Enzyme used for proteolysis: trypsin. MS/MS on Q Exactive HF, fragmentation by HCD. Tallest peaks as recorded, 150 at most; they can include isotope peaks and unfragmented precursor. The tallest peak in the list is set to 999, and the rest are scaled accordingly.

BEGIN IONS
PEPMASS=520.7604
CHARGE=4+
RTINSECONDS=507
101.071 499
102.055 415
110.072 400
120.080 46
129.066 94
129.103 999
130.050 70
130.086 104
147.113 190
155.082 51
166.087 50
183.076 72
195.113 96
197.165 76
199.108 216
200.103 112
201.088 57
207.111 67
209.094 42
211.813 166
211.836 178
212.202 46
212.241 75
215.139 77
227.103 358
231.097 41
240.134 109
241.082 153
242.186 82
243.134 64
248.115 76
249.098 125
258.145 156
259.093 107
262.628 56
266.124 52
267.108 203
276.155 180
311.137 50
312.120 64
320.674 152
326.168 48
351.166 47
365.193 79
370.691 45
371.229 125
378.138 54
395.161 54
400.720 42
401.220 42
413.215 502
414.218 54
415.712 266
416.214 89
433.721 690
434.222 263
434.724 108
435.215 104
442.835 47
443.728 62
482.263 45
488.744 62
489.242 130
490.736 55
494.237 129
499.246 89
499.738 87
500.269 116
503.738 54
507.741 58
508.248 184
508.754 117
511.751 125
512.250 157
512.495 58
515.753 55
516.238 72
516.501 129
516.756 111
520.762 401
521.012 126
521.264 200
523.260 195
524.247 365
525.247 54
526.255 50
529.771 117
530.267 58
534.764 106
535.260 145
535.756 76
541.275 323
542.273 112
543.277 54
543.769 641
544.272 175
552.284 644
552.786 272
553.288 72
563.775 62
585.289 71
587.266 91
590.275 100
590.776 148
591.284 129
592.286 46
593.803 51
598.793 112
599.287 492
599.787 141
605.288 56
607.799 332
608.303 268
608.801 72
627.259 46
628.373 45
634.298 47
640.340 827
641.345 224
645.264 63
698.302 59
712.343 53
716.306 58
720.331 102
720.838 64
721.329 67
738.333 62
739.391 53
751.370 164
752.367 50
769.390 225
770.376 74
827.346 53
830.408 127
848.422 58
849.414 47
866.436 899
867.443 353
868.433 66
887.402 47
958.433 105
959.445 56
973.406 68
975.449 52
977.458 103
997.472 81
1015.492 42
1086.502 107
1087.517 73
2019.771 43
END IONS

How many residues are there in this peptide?
17 residues.

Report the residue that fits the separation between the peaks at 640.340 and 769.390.
The residue matching the gap of 129.050 is glutamate (E), residue mass 129.043.

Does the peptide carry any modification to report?
No, none.

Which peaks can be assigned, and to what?
101.071 = imm(Q); 102.055 = imm(E); 110.072 = imm(H); 129.103 = y1-H2O; 130.086 = y1-NH3; 147.113 = y1; 183.076 = int. EA-H2O; 199.108 = int. PE-CO; 200.103 = int. AQ; 201.088 = int. EA; 207.111 = y3^2+; 209.094 = int. PE-H2O; 215.139 = int. LE-CO; 227.103 = int. PE; 231.097 = int. EE-CO; 241.082 = int. EE-H2O; 242.186 = b2; 243.134 = int. LE; 249.098 = int. HE-H2O; 258.145 = y2-H2O; 259.093 = int. EE; 262.628 = y4-NH3^2+; 266.124 = int. QH; 267.108 = int. HE; 276.155 = y2; 320.674 = y5^2+; 326.168 = int. PEV; 365.193 = int. VQH; 370.691 = b6-NH3^2+; 371.229 = b3; 413.215 = y3; 414.218 = y3 isotope; 433.721 = y7^2+; 434.222 = y7^2+ isotope; 434.724 = y7^2+ 2nd isotope; 435.215 = b7-NH3^2+; 443.728 = b7^2+; 482.263 = b4-H2O; 488.744 = y8-H2O^2+; 489.242 = y8-NH3^2+; 494.237 = int. EVQH; 499.246 = b8-H2O^2+; 499.738 = b8-NH3^2+; 500.269 = b4; 508.248 = b8^2+; 508.754 = b8^2+ isotope; 516.501 = precursor-NH3^4+; 516.756 = precursor-NH3^4+ isotope; 520.762 = precursor^4+; 521.012 = precursor^4+ isotope; 521.264 = precursor^4+ 2nd isotope; 523.260 = y4-H2O; 524.247 = y4-NH3; 525.247 = y4-NH3 isotope; 534.764 = b9-H2O^2+; 535.260 = b9-NH3^2+; 535.756 = b9-NH3^2+ isotope; 541.275 = y4; 542.273 = y4 isotope; 543.277 = y4 2nd isotope; 543.769 = b9^2+; 544.272 = b9^2+ isotope; 591.284 = int. PEVQH; 592.286 = int. PEVQH isotope; 598.793 = b10-H2O^2+; 599.287 = b10-NH3^2+; 599.787 = b10-NH3^2+ isotope; 607.799 = b10^2+; 608.303 = b10^2+ isotope; 608.801 = b10^2+ 2nd isotope; 628.373 = b5; 640.340 = y5; 641.345 = y5 isotope; 720.331 = int. PEVQHE; 721.329 = int. PEVQHE isotope; 739.391 = b6-H2O; 751.370 = y6-H2O; 752.367 = y6-H2O isotope; 769.390 = y6; 770.376 = b13^2+; 848.422 = y7-H2O; 849.414 = y7-NH3; 866.436 = y7; 867.443 = y7 isotope; 868.433 = b7-H2O; 977.458 = y8-NH3; 997.472 = b8-H2O; 1015.492 = b8

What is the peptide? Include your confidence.
KLEEKEEEAQPEVQHEK
Posterior probability: 99%

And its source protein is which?
U3 small nucleolar RNA-associated protein 9 (UTP9, P38882), residues 352 to 368.

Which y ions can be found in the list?
y1, y2, y3, y4, y5, y6 and y7.

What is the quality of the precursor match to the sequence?
Theoretical m/z = 520.7603, thus error = +0.2 ppm.

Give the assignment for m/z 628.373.
m/z 628.373 = b5; the first 5 residues (KLEEK), charge 1+.